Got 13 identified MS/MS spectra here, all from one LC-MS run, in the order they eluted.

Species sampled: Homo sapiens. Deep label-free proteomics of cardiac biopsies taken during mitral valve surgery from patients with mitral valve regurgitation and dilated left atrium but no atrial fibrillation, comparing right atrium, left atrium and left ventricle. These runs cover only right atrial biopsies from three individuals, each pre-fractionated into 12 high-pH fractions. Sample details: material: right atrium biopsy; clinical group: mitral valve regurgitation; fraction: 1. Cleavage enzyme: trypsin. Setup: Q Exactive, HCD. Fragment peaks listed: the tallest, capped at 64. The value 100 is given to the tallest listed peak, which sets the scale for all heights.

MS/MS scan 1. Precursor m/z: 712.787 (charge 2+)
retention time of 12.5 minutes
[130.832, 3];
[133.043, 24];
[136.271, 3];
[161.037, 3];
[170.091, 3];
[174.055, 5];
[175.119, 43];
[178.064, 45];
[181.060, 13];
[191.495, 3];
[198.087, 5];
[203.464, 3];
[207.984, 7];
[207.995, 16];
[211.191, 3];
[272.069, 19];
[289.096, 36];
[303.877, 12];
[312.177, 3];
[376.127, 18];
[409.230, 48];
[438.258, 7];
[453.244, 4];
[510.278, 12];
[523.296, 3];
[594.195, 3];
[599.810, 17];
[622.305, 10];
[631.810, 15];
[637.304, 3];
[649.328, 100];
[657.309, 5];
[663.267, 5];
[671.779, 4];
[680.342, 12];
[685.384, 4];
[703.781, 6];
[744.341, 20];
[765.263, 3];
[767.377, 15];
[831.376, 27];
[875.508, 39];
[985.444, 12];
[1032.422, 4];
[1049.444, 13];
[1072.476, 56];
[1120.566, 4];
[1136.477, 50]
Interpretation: C[+57.0215]QSW[+31.9898]SSM[+15.9949]TPHR [90%]
Identified fragments:
ion	m/z
a1+	133.043
y1+	175.119
b2-NH3+	272.069
b2+	289.096
y2+	312.177
b3+	376.127
y3+	409.230
y4+	510.278
b4+	594.195
y5+	657.309
y6-CH4SO+	680.342
precursor-H2O++	703.781
y6+	744.341
y7-CH4SO+	767.377
y7+	831.376
y8-CH4SO+	985.444
y8-NH3+	1032.422
y8+	1049.444
y9-CH4SO+	1072.476
y9+	1136.477

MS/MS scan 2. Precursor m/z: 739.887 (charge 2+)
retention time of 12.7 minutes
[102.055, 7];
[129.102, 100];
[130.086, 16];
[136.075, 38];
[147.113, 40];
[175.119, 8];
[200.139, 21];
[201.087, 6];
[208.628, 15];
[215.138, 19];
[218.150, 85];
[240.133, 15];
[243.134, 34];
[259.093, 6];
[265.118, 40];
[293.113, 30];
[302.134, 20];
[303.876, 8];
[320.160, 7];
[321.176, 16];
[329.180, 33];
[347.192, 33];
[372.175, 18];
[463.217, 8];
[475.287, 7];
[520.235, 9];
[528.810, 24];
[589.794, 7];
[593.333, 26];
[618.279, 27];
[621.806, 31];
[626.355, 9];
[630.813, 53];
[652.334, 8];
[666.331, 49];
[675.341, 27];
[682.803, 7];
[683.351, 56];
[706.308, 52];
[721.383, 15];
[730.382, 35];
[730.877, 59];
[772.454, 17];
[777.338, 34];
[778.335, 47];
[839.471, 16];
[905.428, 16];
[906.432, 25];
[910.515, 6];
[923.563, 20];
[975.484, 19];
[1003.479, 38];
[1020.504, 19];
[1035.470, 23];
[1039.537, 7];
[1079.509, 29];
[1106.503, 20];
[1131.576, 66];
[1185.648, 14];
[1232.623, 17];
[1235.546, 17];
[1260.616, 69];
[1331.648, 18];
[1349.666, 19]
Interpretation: YEEQRPSLKEAK picked at isotope +1 [99%]
Identified fragments:
ion	m/z
imm(E)	102.055
y1-H2O+	129.102
y1-NH3+	130.086
imm(Y)	136.075
y1+	147.113
y2-H2O+	200.139
int EA	201.087
y2+	218.150
int EE	259.093
a2+	265.118
b2+	293.113
y3-H2O+	329.180
y3+	347.192
y4+	475.287
y9++	528.810
y10++	593.333
b10-H2O++	621.806
b10++	630.813
b11++	666.331
b5+	706.308
precursor-H2O++	730.382
precursor-NH3++	730.877
y7+	772.454
a8+	975.484
b8+	1003.479
b9+	1131.576
y10+	1185.648
a10+	1232.623
b10+	1260.616
b11+	1331.648

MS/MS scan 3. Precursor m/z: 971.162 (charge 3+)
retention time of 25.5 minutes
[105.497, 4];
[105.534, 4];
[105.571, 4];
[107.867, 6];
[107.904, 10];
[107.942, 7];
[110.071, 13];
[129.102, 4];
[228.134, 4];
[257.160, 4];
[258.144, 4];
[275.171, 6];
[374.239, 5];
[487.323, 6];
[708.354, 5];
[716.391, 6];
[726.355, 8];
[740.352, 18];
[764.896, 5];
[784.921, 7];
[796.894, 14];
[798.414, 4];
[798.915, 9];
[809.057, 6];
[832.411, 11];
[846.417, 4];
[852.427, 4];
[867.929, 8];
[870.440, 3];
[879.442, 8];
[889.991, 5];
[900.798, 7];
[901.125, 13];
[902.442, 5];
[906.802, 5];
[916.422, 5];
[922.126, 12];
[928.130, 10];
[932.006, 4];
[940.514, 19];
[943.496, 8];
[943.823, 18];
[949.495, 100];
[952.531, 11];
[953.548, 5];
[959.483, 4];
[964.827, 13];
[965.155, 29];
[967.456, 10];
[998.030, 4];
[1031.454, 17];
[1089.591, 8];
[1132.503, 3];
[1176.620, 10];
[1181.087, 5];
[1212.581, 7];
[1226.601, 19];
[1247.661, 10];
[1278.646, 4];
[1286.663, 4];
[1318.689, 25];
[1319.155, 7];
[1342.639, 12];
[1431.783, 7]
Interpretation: INVM[+15.9949]NRGDDTPLHLAASHGHRDIVQK picked at isotope +1 [99%]
Identified fragments:
ion	m/z
imm(H)	110.071
y1-H2O+	129.102
b2+	228.134
y2-H2O+	257.160
y2-NH3+	258.144
y2+	275.171
y3+	374.239
y4+	487.323
y13++	716.391
b13++	740.352
y14++	784.921
b14++	796.894
b15++	832.411
b8-CH4SO+	852.427
b16++	867.929
y16++	889.991
b17-H2O++	902.442
b8+	916.422
y17-NH3++	932.006
y17++	940.514
precursor-CH4SO+++	949.495
y8+	952.531
precursor-H2O+++	964.827
precursor-NH3+++	965.155
b9-CH4SO+	967.456
y18++	998.030
b9+	1031.454
y9+	1089.591
b10+	1132.503
y10+	1176.620
b22++	1212.581
y11+	1247.661
b12-CH4SO+	1278.646
y12+	1318.689
b12+	1342.639
y13+	1431.783

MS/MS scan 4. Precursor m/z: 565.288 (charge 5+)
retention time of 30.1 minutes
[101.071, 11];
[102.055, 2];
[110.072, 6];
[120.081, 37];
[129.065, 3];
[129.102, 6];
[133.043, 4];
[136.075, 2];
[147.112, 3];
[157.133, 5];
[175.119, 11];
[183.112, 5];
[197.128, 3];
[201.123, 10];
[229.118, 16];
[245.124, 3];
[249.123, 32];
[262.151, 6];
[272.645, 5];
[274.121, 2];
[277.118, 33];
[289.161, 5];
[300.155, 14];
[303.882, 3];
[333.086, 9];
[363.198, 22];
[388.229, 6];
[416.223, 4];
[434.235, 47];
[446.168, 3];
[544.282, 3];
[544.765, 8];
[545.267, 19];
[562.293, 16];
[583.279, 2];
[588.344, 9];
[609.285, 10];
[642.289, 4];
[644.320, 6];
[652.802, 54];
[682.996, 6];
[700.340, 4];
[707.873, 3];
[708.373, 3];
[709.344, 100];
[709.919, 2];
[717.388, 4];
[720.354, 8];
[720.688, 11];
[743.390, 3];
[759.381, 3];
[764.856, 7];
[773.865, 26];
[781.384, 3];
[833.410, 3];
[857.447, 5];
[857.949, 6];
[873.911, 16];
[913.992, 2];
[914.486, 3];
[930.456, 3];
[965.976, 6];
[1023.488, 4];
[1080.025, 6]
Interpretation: LDAIGEHERPAAKEPVLC[+57.0215]GDVQATSR picked at isotope +3 [99%]
Identified fragments:
ion	m/z
imm(Q)	101.071
imm(E)	102.055
imm(H)	110.072
imm(C(cam))	133.043
y1+	175.119
a2+	201.123
b2+	229.118
y2-NH3+	245.124
y2+	262.151
y5-H2O++	272.645
b3+	300.155
int C[+57.0215]GD	333.086
y3+	363.198
y4-H2O+	416.223
y4+	434.235
int LC[+57.0215]GD	446.168
y15+++	544.282
y10-H2O++	544.765
y5-NH3+	545.267
y5+	562.293
int PVLC[+57.0215]GD	642.289
b20+++	720.354
b20+++ isotope	720.688
b14++	759.381
y8+	833.410
b16++	857.447
b16++ isotope	857.949
b17++	913.992
b17++ isotope	914.486
b20++	1080.025

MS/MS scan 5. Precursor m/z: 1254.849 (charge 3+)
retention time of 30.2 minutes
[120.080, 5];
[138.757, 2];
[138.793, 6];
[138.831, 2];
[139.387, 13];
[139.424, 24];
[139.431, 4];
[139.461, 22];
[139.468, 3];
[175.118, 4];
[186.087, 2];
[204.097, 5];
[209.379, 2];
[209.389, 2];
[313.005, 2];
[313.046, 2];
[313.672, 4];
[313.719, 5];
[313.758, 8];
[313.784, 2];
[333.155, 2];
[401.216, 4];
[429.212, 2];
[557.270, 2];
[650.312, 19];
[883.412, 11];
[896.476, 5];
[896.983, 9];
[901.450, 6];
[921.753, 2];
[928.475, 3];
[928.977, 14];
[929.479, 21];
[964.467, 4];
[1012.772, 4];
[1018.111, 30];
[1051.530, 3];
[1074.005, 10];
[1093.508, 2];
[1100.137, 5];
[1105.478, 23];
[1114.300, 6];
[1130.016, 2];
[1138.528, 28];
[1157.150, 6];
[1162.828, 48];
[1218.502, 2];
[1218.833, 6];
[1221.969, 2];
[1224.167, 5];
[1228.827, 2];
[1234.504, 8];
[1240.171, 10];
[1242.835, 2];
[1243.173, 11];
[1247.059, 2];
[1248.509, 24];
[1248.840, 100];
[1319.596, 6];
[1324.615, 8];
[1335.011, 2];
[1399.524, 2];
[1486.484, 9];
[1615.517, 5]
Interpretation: C[+57.0215]DGDFDC[+57.0215]EDRTDEANC[+57.0215]PTKRPEEVC[+57.0215]GPTQFR picked at isotope +1 [90%]
Identified fragments:
ion	m/z
imm(F)	120.080
y1+	175.118
y15++	901.450
y8+	964.467
y18++	1074.005
y9+	1093.508
b9+	1114.300
y19-NH3++	1130.016
y19++	1138.528
y29+++	1162.828
b20++	1221.969
precursor-H2O+++	1248.509
precursor-NH3+++	1248.840
y11+	1319.596
y22++	1324.615
b22++	1335.011
b23++	1399.524
b12+	1486.484
b13+	1615.517

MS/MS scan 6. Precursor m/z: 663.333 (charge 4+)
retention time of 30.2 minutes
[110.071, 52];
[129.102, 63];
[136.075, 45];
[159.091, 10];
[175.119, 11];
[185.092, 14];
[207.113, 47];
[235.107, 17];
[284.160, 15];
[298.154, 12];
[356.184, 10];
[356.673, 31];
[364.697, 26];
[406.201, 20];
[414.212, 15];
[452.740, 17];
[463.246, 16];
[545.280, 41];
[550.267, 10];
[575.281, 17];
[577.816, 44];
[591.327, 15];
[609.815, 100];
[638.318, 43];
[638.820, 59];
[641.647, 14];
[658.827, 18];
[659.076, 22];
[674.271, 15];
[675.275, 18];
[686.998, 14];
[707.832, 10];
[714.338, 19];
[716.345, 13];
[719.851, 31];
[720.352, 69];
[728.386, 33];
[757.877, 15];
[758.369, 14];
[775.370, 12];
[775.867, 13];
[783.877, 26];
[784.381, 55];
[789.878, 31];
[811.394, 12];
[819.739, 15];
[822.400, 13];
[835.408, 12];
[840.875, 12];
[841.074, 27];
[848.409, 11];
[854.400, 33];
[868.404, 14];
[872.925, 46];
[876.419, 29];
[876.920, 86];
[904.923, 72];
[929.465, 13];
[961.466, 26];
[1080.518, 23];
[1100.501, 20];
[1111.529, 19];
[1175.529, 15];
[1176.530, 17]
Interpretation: KWIYHLTEGSTDLRTEGRPDM[+15.9949]K picked at isotope +1 [85%]
Identified fragments:
ion	m/z
imm(H)	110.071
y1-H2O+	129.102
imm(Y)	136.075
imm(W)	159.091
b2-NH3+	298.154
b5-NH3++	356.184
b5++	364.697
int IYH	414.212
b7-NH3++	463.246
y10-CH4SO++	577.816
b4+	591.327
y10++	609.815
y18+++	686.998
b12-NH3++	707.832
b12++	716.345
b5+	728.386
y14-CH4SO++	757.877
y14++	789.878
y15-CH4SO++	822.400
y21+++	841.074
y15++	854.400
y16-CH4SO++	872.925
y16++	904.923
y17-CH4SO++	929.465
y17++	961.466
y19++	1111.529

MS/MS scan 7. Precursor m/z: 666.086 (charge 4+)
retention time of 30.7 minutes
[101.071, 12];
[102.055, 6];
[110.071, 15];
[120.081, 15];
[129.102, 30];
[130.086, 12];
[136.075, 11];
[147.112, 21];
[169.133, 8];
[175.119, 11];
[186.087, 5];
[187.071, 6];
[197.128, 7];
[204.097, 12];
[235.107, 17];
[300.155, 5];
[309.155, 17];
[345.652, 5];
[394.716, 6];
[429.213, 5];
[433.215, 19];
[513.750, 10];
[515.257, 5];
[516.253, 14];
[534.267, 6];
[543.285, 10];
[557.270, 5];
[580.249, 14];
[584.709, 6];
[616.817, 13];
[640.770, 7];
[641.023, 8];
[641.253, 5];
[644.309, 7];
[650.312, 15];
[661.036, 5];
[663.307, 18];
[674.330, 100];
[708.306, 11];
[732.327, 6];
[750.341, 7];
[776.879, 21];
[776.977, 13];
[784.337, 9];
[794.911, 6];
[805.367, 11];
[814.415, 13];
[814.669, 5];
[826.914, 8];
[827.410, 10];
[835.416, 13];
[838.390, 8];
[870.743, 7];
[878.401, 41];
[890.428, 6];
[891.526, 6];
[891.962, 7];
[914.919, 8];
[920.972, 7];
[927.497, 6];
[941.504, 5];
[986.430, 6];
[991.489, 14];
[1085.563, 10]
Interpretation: REFTESQLQEGKHVIGLQM[+15.9949]GSNR picked at isotope +1 [99%]
Identified fragments:
ion	m/z
imm(Q)	101.071
imm(E)	102.055
imm(H)	110.071
imm(F)	120.081
y1+	175.119
y6-H2O++	345.652
b3+	433.215
b4-H2O+	516.253
b4+	534.267
y5+	580.249
b11-H2O++	644.309
b5+	663.307
y6+	708.306
b6-H2O+	732.327
b6+	750.341
b13-H2O++	776.879
y8-CH4SO+	814.415
b14-NH3++	826.914
b14-NH3++ isotope	827.410
b14++	835.416
b7+	878.401
b15++	891.962
y9-CH4SO+	927.497
b8+	991.489

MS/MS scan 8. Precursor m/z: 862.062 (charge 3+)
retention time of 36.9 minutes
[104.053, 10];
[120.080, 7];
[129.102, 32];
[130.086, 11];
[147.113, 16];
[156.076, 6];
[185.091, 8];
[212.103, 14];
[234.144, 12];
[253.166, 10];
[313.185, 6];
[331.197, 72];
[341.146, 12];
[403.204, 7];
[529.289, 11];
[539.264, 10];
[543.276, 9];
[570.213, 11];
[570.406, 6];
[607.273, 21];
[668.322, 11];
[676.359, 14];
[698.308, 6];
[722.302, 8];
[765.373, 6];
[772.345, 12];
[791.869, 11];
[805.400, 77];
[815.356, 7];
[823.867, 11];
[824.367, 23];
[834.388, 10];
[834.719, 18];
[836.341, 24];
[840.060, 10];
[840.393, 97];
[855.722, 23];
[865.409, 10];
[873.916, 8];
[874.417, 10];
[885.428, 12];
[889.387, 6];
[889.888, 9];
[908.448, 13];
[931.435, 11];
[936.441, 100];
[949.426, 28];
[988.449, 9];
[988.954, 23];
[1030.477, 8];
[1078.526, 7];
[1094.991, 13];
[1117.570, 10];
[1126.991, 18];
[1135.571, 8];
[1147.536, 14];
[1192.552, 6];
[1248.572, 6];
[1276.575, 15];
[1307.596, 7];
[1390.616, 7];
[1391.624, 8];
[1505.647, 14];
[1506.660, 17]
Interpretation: LRC[+57.0215]VFEMPNENDKLNDM[+15.9949]EPSK picked at isotope +2 [99%]
Identified fragments:
ion	m/z
imm(M)	104.053
imm(F)	120.080
y1-H2O+	129.102
y1-NH3+	130.086
y1+	147.113
int PS	185.091
int PN	212.103
y2+	234.144
b2-NH3+	253.166
y3-H2O+	313.185
y3+	331.197
int PNE	341.146
b6++	403.204
b4+	529.289
y9++	539.264
y5-CH4SO+	543.276
int PNEND	570.213
y5+	607.273
b5+	676.359
int PNENDK	698.308
y6+	722.302
y7-CH4SO+	772.345
y14-CH4SO++	791.869
b6+	805.400
y14-NH3++	815.356
y14++	823.867
y14++ isotope	824.367
y7+	836.341
precursor-CH4SO+++	840.060
precursor-CH4SO+++ isotope	840.393
precursor-NH3+++	855.722
b14-NH3++	865.409
b14++	873.916
b14++ isotope	874.417
y8-CH4SO+	885.428
y15++	889.387
y15++ isotope	889.888
a7+	908.448
b7+	936.441
y8+	949.426
b16++	988.449
b16++ isotope	988.954
b9+	1147.536
y10+	1192.552
b10+	1276.575
b11+	1390.616
b11+ isotope	1391.624
b12+	1505.647
b12+ isotope	1506.660

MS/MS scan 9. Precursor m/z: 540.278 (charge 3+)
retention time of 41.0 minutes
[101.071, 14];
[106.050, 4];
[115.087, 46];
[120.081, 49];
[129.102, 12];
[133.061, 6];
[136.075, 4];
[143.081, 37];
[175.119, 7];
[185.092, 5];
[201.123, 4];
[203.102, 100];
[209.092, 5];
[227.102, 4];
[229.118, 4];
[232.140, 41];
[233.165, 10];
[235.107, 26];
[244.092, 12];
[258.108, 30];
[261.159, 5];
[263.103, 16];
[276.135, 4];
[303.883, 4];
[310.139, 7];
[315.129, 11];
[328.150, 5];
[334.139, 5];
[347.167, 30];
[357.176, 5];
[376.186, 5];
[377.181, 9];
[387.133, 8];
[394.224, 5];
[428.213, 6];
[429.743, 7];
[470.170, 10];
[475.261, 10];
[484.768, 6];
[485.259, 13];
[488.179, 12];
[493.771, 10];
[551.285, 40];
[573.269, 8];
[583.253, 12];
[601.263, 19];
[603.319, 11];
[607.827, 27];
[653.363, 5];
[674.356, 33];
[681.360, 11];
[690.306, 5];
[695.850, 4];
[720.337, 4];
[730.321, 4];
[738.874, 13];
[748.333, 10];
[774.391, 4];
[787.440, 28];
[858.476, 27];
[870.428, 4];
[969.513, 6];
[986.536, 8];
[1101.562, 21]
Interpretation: AADFIDQALAQKN[+0.9840]GR [99%]
Identified fragments:
ion	m/z
imm(Q)	101.071
a2+	115.087
imm(F)	120.081
b2+	143.081
y1+	175.119
int ID-CO	201.123
int ID	229.118
y2+	232.140
int FI-CO	233.165
int DF-CO	235.107
int DQ	244.092
b3+	258.108
int FI	261.159
int DF	263.103
int DQA	315.129
int ADF	334.139
y3+	347.167
int IDQ	357.176
int DFI	376.186
y7++	394.224
int IDQA	428.213
y8++	429.743
y4+	475.261
y9-NH3++	485.259
y9++	493.771
y10++	551.285
y5+	603.319
y11++	607.827
y6+	674.356
y12++	681.360
y13++	738.874
y14++	774.391
y7+	787.440
y8+	858.476
y9-NH3+	969.513
y9+	986.536
y10+	1101.562

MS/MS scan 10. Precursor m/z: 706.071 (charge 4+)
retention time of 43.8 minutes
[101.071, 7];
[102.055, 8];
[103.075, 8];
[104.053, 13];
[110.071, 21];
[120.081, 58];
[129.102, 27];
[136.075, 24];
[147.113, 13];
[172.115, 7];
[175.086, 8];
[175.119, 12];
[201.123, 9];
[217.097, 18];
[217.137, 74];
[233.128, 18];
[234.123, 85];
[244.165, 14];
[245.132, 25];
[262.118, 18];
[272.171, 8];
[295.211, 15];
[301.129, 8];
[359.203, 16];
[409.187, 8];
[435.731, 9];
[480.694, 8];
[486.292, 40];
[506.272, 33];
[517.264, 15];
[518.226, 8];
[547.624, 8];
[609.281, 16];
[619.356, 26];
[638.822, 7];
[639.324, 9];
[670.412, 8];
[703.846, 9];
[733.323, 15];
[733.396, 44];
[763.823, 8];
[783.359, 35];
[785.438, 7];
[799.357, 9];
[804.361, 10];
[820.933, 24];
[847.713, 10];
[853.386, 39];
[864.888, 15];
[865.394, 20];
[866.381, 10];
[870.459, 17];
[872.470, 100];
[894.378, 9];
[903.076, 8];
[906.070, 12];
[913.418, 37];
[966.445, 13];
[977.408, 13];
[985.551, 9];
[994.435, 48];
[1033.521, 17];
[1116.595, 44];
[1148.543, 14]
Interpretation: NFFERDGQPYC[+57.0215]EKDYHNLFSPR picked at isotope +2 [99%]
Identified fragments:
ion	m/z
imm(Q)	101.071
imm(E)	102.055
imm(H)	110.071
imm(F)	120.081
imm(Y)	136.075
y1+	175.119
a2+	234.123
b2+	262.118
y2+	272.171
int YH	301.129
y3+	359.203
b3+	409.187
y7++	435.731
y4+	506.272
y8++	517.264
y14+++	609.281
y5+	619.356
y10++	638.822
y10++ isotope	639.324
y6+	733.396
y12++	783.359
y19+++	804.361
y20+++	853.386
y13++	864.888
y13++ isotope	865.394
b7+	866.381
y7+	870.459
y14++	913.418
a8+	966.445
b8-NH3+	977.408
b8+	994.435
y8+	1033.521
y9+	1148.543

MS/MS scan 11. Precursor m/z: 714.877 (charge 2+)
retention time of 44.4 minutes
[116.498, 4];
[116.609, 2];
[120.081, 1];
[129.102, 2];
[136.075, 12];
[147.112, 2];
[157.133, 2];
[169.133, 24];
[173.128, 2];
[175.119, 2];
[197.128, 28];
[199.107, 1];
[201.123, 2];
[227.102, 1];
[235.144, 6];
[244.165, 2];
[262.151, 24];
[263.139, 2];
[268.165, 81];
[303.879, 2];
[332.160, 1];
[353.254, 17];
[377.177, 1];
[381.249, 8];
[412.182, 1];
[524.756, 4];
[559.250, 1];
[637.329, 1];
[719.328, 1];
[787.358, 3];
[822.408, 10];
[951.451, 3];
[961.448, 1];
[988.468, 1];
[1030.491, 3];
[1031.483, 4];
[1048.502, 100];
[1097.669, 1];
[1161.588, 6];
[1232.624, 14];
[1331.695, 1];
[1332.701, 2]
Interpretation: PVAIPEGQFIDSR [99%]
Identified fragments:
ion	m/z
imm(F)	120.081
a2+	169.133
y1+	175.119
b2+	197.128
int PE-CO	199.107
int PE	227.102
y2+	262.151
b3+	268.165
a4+	353.254
y3+	377.177
b4+	381.249
int PEGQ	412.182
y9++	524.756
int PEGQF	559.250
y5+	637.329
y7+	822.408
y8+	951.451
y9-H2O+	1030.491
y9-NH3+	1031.483
y9+	1048.502
y10+	1161.588
y11+	1232.624
y12+	1331.695
y12+ isotope	1332.701

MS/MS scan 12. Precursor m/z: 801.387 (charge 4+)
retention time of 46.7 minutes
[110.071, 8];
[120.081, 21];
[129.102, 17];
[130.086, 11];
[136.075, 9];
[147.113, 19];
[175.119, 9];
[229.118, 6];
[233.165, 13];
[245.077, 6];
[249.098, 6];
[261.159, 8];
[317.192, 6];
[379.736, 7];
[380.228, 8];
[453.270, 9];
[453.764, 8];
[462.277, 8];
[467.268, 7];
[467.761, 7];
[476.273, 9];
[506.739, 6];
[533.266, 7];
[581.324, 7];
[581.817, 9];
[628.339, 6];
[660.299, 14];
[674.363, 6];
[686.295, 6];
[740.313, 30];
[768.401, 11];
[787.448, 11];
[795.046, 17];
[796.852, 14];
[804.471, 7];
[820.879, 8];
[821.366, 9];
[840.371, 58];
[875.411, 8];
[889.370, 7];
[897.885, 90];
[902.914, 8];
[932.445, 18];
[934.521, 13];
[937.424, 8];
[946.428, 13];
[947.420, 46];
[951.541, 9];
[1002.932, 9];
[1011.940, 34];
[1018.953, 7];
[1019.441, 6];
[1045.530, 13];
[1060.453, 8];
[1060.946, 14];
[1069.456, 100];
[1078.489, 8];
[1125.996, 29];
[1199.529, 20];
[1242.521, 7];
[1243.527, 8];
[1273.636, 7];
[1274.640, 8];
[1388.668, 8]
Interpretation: QHKPSIIFIDEVDSLC[+57.0215]GSRNENESEAAR picked at isotope +1 [99%]
Identified fragments:
ion	m/z
imm(H)	110.071
imm(F)	120.081
y1+	175.119
int ID	229.118
int IF-CO	233.165
int DE	245.077
b2-NH3+	249.098
int IF	261.159
y3+	317.192
b8-H2O++	467.268
b8-NH3++	467.761
b8++	476.273
y5+	533.266
b10-H2O++	581.324
b10-NH3++	581.817
y12++	660.299
b6-NH3+	674.363
y13++	740.313
b7-NH3+	787.448
y14++	796.852
b7+	804.471
y15++	840.371
y23+++	875.411
y16-NH3++	889.370
y16++	897.885
b8-NH3+	934.521
y17++	947.420
b8+	951.541
y18-H2O++	1002.932
y18++	1011.940
y9+	1019.441
y19-H2O++	1060.453
y19-NH3++	1060.946
y19++	1069.456
y20++	1125.996
y21++	1199.529

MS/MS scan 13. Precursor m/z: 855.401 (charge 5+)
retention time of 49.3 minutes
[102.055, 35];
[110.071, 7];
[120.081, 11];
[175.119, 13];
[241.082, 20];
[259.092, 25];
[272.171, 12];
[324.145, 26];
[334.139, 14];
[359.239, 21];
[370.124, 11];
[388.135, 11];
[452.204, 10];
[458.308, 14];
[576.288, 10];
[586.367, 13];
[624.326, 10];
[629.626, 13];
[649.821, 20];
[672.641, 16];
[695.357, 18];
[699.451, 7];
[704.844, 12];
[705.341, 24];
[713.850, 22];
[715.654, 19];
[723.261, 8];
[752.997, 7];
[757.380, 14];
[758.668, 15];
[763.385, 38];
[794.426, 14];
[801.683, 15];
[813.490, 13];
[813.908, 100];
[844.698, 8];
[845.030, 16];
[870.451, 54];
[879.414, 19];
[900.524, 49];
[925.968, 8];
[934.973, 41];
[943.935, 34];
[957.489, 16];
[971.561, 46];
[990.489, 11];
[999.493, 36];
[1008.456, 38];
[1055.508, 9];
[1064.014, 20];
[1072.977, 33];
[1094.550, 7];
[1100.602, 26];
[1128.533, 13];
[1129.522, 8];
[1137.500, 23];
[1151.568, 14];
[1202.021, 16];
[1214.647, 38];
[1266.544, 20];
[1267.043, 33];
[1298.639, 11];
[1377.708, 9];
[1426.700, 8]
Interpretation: WHQGPQHVHHGLVDEEEEEEEITVQFGHYVASHQPR picked at isotope +2 [99%]
Identified fragments:
ion	m/z
imm(E)	102.055
imm(H)	110.071
imm(F)	120.081
y1+	175.119
int EE-H2O	241.082
int EE	259.092
y2+	272.171
b2+	324.145
int EEE-H2O	370.124
int EEE	388.135
b3+	452.204
y10++	576.288
y5+	624.326
b16+++	629.626
y11++	649.821
b17+++	672.641
y6+	695.357
y12-H2O++	704.844
y12-NH3++	705.341
y12++	713.850
b18+++	715.654
b13++	757.380
b19+++	758.668
y13++	763.385
y7+	794.426
b20+++	801.683
y14++	813.908
b21+++	844.698
b21+++ isotope	845.030
y15++	870.451
b15++	879.414
y16-H2O++	925.968
y16++	934.973
b16++	943.935
y8+	957.489
y17-H2O++	990.489
y17++	999.493
b17++	1008.456
y18++	1064.014
b18++	1072.977
y9+	1094.550
y19++	1128.533
b19++	1137.500
y10+	1151.568
b20++	1202.021
b21++	1266.544
b21++ isotope	1267.043
y11+	1298.639
y12+	1426.700